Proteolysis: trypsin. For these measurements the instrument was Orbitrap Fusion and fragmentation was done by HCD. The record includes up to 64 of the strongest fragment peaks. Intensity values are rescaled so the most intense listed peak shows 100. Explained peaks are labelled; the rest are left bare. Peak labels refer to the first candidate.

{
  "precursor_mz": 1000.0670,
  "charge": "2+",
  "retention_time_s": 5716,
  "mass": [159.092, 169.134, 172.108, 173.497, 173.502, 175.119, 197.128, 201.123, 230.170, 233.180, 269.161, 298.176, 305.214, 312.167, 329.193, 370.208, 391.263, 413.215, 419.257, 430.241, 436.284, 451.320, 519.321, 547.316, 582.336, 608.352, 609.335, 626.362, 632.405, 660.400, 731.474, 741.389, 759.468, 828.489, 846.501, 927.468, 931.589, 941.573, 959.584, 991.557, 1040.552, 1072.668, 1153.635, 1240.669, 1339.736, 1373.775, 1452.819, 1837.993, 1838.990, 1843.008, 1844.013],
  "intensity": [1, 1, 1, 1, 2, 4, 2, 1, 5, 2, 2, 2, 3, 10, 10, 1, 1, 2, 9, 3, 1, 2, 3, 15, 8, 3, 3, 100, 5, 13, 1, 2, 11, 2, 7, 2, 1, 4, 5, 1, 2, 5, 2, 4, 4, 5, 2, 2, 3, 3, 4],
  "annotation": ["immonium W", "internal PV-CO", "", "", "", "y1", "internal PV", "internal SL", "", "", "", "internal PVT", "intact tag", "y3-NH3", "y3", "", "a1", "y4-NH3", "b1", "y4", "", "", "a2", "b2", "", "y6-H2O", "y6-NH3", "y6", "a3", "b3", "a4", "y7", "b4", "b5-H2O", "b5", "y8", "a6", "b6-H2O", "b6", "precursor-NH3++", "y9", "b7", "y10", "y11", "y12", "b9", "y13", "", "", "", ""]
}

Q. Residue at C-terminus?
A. It is arginine (R).

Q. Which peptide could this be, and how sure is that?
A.
  (tmtpro)-NQIVSLLWDPVTPGR	99%